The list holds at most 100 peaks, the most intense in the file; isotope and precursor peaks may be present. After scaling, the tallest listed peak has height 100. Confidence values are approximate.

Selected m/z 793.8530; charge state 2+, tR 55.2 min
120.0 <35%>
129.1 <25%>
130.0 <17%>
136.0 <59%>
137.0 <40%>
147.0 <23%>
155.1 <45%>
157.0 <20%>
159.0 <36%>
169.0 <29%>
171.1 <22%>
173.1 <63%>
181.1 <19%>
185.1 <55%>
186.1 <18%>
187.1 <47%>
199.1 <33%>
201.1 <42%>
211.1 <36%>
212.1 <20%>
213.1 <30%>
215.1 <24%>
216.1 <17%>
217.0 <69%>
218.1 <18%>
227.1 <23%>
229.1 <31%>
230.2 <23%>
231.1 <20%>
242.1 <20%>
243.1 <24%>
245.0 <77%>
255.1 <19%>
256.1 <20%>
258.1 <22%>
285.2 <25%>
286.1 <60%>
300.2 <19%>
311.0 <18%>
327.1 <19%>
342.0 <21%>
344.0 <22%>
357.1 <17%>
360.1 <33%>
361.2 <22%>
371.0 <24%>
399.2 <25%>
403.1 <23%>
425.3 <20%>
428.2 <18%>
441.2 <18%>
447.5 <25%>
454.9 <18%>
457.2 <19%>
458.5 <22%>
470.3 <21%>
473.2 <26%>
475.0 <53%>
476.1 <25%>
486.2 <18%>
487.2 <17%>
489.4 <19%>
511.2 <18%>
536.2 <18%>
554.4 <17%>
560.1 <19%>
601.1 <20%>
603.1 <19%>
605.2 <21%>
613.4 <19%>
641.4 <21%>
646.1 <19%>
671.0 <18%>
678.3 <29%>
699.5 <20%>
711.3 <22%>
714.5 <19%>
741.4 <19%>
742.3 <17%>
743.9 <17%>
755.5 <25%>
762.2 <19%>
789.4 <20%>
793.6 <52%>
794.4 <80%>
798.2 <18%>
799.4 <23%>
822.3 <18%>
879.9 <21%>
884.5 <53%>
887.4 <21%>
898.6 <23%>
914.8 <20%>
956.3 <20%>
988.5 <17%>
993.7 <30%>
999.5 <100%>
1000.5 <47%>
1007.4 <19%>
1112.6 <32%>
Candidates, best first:
- DEDDLDENELLMK[+8.0142] (99%)
Mass error: +0.4 ppm
Share of listed intensity explained: 25%
Protein match: Actin-binding protein (ABP1, P15891)
Taxon: Saccharomyces cerevisiae
Order not shown by the fragments: D1-E2, E9-L10
Fragment ions:
y8+ 999.5
b2+ 245.0
a2+ 217.0
y2+ 286.1
y7+ 884.5
b4+ 475.0
y8+ isotope 1000.5
y1+ 155.1
b3+ 360.1
y9+ 1112.6
y3+ 399.2
y6+ 755.5
b2-H2O+ 227.1
b3-H2O+ 342.0
y5+ 641.4
b4-H2O+ 457.2

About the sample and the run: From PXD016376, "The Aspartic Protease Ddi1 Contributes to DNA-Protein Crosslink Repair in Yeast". The material is from Saccharomyces cerevisiae. Chromatin pellets in 8 M urea, reduced/alkylated, Benzonase plus LysC then trypsin digestion, C18 desalting; 50 cm C18 nano-LC (nLC1000) on Orbitrap Fusion, HCD/EThcD fragmentation, ion-trap MS/MS, SILAC quantification. The sample: material: chromatin fraction. Peptides were generated by digestion with trypsin. Instrument: Orbitrap Fusion (fragmentation by HCD). Fragments were measured at unit resolution, so match them within 0.5 m/z.